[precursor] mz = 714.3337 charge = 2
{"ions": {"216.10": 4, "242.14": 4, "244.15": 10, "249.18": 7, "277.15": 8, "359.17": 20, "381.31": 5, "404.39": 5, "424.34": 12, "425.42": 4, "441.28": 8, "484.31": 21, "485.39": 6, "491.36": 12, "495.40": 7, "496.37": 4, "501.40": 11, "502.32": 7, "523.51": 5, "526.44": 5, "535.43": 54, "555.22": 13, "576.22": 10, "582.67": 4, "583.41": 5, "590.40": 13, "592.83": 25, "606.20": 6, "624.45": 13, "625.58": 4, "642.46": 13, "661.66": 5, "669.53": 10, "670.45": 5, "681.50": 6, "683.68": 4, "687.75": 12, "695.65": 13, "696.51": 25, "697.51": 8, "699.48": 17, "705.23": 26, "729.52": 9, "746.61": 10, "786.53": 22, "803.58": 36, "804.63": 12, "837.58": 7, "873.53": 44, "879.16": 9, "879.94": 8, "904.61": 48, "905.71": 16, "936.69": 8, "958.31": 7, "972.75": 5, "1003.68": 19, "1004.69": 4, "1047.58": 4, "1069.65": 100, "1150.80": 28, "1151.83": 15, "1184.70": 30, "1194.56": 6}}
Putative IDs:
- GWDPVSSGGGFFSK (firm, 99%)
Formula: C66H90N16O20 | Calculated monoisotopic mass: 1426.6517 Da | Error: +0.8 ppm | Backbone bonds with an ion: 7 of 13 | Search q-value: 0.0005 | Measured neutral mass: 1426.653 Da
Assigned peaks:
  244.15 b2
  359.17 b3
  381.31 y3
  535.43 y11(2+)
  592.83 y12(2+)
  624.45 y6-H2O or b6-H2O
  642.46 y6 or b6
  681.50 y7-H2O
  699.48 y7
  729.52 b7
  786.53 y8
  873.53 y9
  1047.58 b11
  1069.65 y11
  1184.70 y12
  1194.56 b12

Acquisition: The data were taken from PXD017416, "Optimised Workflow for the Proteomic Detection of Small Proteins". Species sampled: Bacillus subtilis subsp. subtilis str. 168. The sample: strain: 168 trp+; material: cells; extract: trypsin digest; method: LTQ Orbitrap Elite, CID. Proteins were subjected to digestion with trypsin. Dissociation method: CID. The fragment scans are low resolution (about ±0.5 m/z).